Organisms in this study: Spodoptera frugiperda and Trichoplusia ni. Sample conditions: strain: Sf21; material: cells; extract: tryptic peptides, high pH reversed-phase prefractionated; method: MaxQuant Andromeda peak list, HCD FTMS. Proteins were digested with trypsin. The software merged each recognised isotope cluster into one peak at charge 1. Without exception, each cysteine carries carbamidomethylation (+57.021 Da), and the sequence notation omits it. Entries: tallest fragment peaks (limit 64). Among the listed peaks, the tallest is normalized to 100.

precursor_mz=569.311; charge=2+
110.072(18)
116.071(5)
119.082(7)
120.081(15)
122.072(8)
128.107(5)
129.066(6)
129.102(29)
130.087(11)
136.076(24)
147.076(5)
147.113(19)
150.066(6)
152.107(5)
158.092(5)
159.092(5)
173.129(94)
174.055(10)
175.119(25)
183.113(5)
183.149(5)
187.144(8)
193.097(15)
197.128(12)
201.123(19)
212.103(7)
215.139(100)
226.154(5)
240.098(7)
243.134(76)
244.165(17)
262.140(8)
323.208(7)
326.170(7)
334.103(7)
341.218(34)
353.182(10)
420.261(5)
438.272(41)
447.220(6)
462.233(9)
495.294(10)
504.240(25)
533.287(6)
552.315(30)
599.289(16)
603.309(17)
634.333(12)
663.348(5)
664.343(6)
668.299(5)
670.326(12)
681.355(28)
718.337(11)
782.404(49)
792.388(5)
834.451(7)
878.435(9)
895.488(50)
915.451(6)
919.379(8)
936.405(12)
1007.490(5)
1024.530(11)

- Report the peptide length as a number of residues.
  11 residues in total.

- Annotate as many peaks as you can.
  147.113 y1 +K | 244.165 y2 +P | 341.218 y3 +P | 438.272 y4 +P | 495.294 y5 +G | 552.315 y6 +G | 681.355 y7 +E | 782.404 y8 +T | 895.488 y9 +L | 1024.530 y10 +E | 243.134 b2 +LE | 129.102 y1-H2O | 130.087 y1-NH3 | 226.154 y2-H2O | 323.208 y3-H2O | 420.261 y4-H2O | 663.348 y7-H2O | 215.139 a2 | 212.103 internal GGP

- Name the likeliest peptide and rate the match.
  {"LELTEGGPPPK": 0.99}

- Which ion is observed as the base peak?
  The signal at m/z 215.139 is annotated a2: the first 2 residues (LE), charge 1+, minus CO.

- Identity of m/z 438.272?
  At m/z 438.272: y4, corresponding to the last 4 residues (PPPK), charge 1+.